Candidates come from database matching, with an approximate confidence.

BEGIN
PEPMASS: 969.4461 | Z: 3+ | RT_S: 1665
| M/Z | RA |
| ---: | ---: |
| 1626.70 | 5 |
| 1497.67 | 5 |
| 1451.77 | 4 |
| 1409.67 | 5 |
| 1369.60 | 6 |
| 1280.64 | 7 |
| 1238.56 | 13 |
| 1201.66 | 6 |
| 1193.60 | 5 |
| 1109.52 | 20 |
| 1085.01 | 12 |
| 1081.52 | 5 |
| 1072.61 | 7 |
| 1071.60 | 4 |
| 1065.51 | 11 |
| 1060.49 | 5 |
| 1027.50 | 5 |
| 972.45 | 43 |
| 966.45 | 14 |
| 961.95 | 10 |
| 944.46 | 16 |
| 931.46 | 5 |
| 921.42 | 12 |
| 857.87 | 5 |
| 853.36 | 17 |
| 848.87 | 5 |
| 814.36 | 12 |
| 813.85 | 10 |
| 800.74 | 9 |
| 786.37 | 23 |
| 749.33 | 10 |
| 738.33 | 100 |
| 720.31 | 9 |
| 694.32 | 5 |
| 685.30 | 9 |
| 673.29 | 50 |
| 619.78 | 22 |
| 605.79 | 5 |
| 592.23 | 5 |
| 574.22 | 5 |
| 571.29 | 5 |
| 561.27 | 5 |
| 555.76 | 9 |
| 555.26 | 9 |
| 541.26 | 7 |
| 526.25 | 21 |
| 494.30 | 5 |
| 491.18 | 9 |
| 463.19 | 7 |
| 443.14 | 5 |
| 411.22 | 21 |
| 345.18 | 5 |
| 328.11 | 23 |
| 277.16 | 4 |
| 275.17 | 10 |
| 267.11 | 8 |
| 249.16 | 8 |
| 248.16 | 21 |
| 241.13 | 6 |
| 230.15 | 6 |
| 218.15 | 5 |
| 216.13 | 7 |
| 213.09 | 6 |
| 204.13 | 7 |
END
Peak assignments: 248.16 is y2, 411.22 is y3, 526.25 is y4, 738.33 is y6, 853.36 is y7, 966.45 is y8, 1065.51 is y9, 1193.60 is y10, 1280.64 is y11, 1409.67 is y12, 673.29 is b6, 786.37 is b7, 972.45 is b8, 1109.52 is b9, 555.26 is b9^2, 1238.56 is b10, 619.78 is b10^2, 1369.60 is b11, 685.30 is b11^2, 1497.67 is b12, 749.33 is b12^2, 1626.70 is b13, 813.85 is b13^2, 921.42 is b15^2, 1027.50 is b17^2, 1085.01 is b18^2, 230.15 is y2-H2O, 720.31 is y6-H2O, 241.13 is b2-NH3, 961.95 is b16-H2O^2, 944.46 is a8, 1081.52 is a9, 213.09 is int. DP, 216.13 is int. SK, 267.11 is int. HE, 328.11 is int. DPD, 345.18 is int. ESK, 443.14 is int. DPDD, 491.18 is int. PDDY, 592.23 is int. PDDYT, 555.76 is b9^2 13C, 814.36 is b13^2 13C
Call: TREGNDLWHEMQESKVIDPDDYTK [very strong, 99%]
Molecular formula: C124H188N34O45S | Theoretical neutral mass: 2905.3189 Da | Cleavages seen: 16 of 23 | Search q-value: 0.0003 | Organism: Nitrospira moscoviensis | Measured neutral mass: 2905.316 Da | Order taken from the database: T1-D6, P19-D20, T23-K24

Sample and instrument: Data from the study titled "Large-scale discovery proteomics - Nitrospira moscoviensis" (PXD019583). The biological source of the sample is Nitrospira moscoviensis. The sample: strain: M-1; genome: NZ_CP011801.1; material: cells; medium: NOB mineral salts medium with nitrite; setting: membrane bioreactor, steady state; extract: membrane protein fraction (DDM solubilised). Protease: trypsin. Instrument | Q Exactive.